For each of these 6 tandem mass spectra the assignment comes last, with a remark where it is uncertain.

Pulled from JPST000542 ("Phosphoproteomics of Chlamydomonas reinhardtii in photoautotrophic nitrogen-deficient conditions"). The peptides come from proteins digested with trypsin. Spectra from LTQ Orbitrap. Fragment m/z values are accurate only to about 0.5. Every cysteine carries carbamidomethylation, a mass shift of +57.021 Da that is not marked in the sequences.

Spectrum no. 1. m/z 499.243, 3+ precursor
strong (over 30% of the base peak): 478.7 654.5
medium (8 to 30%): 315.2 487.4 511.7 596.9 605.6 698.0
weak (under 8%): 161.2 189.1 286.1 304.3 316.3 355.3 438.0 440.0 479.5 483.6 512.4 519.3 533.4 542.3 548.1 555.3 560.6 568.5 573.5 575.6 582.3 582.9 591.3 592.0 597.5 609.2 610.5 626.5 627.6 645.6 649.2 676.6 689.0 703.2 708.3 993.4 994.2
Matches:
1. TSDGLVRVS(ph)ADPAK [secure]
Mods: phosphorylation on S9
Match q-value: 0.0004
Order not fixed by the main ion series: V6-D11, P12-K14
Labelled peaks: y3 315.2 | y9 2+ 511.7 | y10 2+ 568.5 | y11 2+ 596.9 | y12 2+ 654.5 | y13 2+ 698.0 | b2 189.1 | y11-H3PO4 2+ 548.1 | y12-H3PO4 2+ 605.6 | y13-H3PO4 2+ 649.2 | y13-H2O 2+ 689.0 | b11-H3PO4 2+ 542.3 | b11-H2O 2+ 582.3 | b13-H3PO4 2+ 626.5

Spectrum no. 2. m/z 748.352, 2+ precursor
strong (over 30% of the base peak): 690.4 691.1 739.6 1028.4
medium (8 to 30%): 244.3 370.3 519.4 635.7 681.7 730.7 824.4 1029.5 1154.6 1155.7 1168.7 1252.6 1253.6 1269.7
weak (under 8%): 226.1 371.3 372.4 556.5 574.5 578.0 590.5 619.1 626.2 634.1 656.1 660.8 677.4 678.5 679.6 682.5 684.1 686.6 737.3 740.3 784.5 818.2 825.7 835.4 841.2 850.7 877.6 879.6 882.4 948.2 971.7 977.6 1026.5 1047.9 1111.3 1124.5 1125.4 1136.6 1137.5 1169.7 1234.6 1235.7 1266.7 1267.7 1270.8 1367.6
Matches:
1. KTGT(ph)GFSFAFGAPK [probable]
2. KT(ph)GTGFSFAFGAPK [outside chance]
Mods: phosphorylation on T4
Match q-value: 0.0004
Order not fixed by the main ion series: G3-T4, G11-A12, P13-K14
Labelled peaks (first sequence): y2 244.3 | y5 519.4 | y6 590.5 | y7 737.3 | y8 824.4 | y9 971.7 | y10 1028.4 | y12 1266.7 | y13 1367.6 | b9 977.6 | b10 1124.5 | b12 1252.6 | y2-H2O 226.1 | y12-H3PO4 1168.7 | y13-H3PO4 1269.7 | y13-H3PO4 2+ 635.7 | b4-H3PO4 370.3 | b6-H3PO4 574.5 | b9-H3PO4 879.6 | b10-H3PO4 1026.5 | b12-H3PO4 1154.6 | b12-H2O 1234.6 | b12-H3PO4 2+ 578.0 | p-H2O 2+ 739.6 | b4-H3PO4 13C 371.3 | y10 13C 1029.5 | b10 13C 1125.4 | b12-H3PO4 13C 1155.7 | y12-H3PO4 13C 1169.7 | b12-H2O 13C 1235.7 | b12 13C 1253.6 | y12 13C 1267.7 | y13-H3PO4 13C 1270.8

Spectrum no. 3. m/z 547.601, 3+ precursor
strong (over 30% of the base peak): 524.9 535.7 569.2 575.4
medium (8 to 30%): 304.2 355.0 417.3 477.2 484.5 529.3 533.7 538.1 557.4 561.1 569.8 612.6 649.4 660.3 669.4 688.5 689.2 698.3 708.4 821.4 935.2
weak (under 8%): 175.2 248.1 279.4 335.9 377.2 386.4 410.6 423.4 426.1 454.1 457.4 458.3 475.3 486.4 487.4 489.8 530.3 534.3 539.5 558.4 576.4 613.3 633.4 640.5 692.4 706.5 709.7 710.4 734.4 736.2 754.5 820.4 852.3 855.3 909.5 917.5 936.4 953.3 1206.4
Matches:
1. LNSS(ph)LDAATLASLER [uncertain]
2. LNS(ph)SLDAATLASLER [uncertain]
Labelled peaks (first sequence): y1 175.2 | y2 304.2 | y3 417.3 | y5 575.4 | y6 688.5 | b6 710.4 | b8 852.3 | b9 953.3 | b9 2+ 477.2 | b10 2+ 533.7 | b11 2+ 569.2 | b13 2+ 669.4 | y4-H2O 486.4 | y5-H2O 557.4 | y13-H2O 2+ 698.3 | b6-H2O 692.4 | b8-H3PO4 754.5 | b10-H2O 2+ 524.9 | b13-H2O 2+ 660.3 | y5 13C 576.4

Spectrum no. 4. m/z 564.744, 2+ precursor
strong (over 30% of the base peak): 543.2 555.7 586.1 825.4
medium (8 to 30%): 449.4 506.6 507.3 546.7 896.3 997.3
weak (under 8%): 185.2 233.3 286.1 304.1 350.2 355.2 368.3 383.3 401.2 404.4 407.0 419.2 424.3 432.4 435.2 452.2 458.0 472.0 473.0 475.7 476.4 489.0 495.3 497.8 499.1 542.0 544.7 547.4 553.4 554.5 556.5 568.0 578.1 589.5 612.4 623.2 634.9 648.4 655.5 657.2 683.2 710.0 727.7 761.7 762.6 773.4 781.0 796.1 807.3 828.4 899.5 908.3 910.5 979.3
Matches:
1. TTTPAAS(ph)ADTL [secure]
Mods: phosphorylation on S7
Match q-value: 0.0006
Order not fixed by the main ion series: P4-A5, S7-D9
Labelled peaks: y5 586.1 | y6 657.2 | y8 825.4 | b3 304.1 | b6 543.2 | b9 896.3 | b10 997.3 | y8-H2O 807.3 | y9-H3PO4 828.4 | b3-H2O 286.1 | b7-H3PO4 612.4 | b8-H3PO4 683.2 | b10-H2O 979.3 | p-H2O 2+ 555.7

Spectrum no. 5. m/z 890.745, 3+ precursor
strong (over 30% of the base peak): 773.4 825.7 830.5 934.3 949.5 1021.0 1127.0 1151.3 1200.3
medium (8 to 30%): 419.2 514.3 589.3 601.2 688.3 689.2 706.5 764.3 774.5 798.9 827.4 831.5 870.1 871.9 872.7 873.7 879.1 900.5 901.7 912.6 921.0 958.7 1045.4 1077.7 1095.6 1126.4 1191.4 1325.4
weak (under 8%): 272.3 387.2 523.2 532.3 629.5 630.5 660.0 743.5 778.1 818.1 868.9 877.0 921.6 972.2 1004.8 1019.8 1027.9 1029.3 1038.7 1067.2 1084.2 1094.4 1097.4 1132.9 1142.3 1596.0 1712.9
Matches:
1. T(ph)PSDPLLS(ph)PSGLSGGVSGAGPSGLFPR [uncertain]
2. T(ph)PSDPLLSPS(ph)GLSGGVSGAGPSGLFPR [outside chance]
3. TPS(ph)DPLLS(ph)PSGLSGGVSGAGPSGLFPR [outside chance]
4. T(ph)PSDPLLSPSGLS(ph)GGVSGAGPSGLFPR [outside chance]
Labelled peaks (first sequence): y2 272.3 | y3 419.2 | y4 532.3 | y5 589.3 | y7 773.4 | y7 2+ 387.2 | y8 830.5 | y10 958.7 | y11 1045.4 | y11 2+ 523.2 | y13 2+ 601.2 | y20 2+ 934.3 | y23 2+ 1095.6 | b12 1325.4 | b17 1712.9 | b19 2+ 921.0 | b20 2+ 949.5 | b24 2+ 1127.0 | b25 2+ 1200.3 | y4-H2O 514.3 | b19-H3PO4 2+ 871.9 | b20-H3PO4 2+ 900.5 | b23-H3PO4 2+ 1021.0 | b24-H3PO4 2+ 1077.7 | b25-H3PO4 2+ 1151.3 | b7-H3PO4 or b13 2+ 706.5 | b25-H2O 2+ or b25-NH3 2+ 1191.4 | y7 13C 774.5 | y8 13C 831.5

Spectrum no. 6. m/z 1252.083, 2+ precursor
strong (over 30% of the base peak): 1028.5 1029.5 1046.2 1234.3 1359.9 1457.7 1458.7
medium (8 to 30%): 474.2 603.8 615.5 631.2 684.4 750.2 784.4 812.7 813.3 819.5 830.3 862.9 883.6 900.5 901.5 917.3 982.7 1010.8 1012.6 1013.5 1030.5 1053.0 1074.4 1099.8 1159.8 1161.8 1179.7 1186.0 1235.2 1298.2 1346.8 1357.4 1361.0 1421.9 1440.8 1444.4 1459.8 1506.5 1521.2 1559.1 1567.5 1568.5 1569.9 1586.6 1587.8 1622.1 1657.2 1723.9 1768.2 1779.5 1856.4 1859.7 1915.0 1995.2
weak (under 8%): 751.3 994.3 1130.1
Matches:
1. GNSQNFAQAQPTTLQS(ph)LYDLAR [probable]
Mods: phosphorylation on S16
Order not fixed by the main ion series: G1-Q10, P11-Q15, L17-Y18, D19-R22
Labelled peaks: y4 474.2 | y6 750.2 | y7 917.3 | y12 1457.7 | b10 1046.2 | b15 1586.6 | y10-H3PO4 1161.8 | y12-H3PO4 1359.9 | b6-NH3 631.2 | b8-NH3 830.3 | b9-NH3 901.5 | b10-H2O 1028.5 | b10-NH3 1029.5 | y7-H3PO4 or a8 819.5 | b9-H2O or y7-NH3 900.5 | b14-H2O or y12-NH3 1440.8 | b10-NH3 13C 1030.5 | y12-H3PO4 13C 1361.0